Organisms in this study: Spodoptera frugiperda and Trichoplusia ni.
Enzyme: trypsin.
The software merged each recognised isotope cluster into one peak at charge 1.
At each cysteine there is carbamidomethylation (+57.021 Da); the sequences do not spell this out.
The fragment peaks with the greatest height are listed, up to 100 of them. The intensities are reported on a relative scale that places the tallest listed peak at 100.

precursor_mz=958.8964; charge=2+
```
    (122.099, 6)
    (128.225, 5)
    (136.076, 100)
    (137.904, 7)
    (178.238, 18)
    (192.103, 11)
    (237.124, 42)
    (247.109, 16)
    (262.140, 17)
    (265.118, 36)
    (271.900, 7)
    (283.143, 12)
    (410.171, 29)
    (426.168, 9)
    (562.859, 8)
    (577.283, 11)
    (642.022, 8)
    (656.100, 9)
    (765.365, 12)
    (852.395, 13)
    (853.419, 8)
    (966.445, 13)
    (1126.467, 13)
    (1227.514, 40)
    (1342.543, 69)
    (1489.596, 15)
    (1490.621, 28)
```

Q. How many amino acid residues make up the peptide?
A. 16 residues.

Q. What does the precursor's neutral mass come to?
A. 1915.778 Da = 2 × (m/z − 1.00728).

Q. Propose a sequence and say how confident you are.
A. YTYFDTCNSSTESVDK (prob. 0.99)

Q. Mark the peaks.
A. immonium Y = 136.08, y12 = 1342.54, a2 = 237.12, y11 = 1227.51, b2 = 265.12, b3-H2O = 410.17, y2 = 262.14, b2-H2O = 247.11, y9 = 966.45, y8 = 852.40, y10 = 1126.47, y7 = 765.37, y5 = 577.28, internal-YFD = 426.17

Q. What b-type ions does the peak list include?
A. b2.

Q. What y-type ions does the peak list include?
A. y2, y5, y7, y8, y9, y10, y11 and y12.

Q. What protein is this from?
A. E3 ubiquitin-protein ligase (LOC113494377, A0A7E5VJM2, Trichoplusia ni), residues 431 to 446.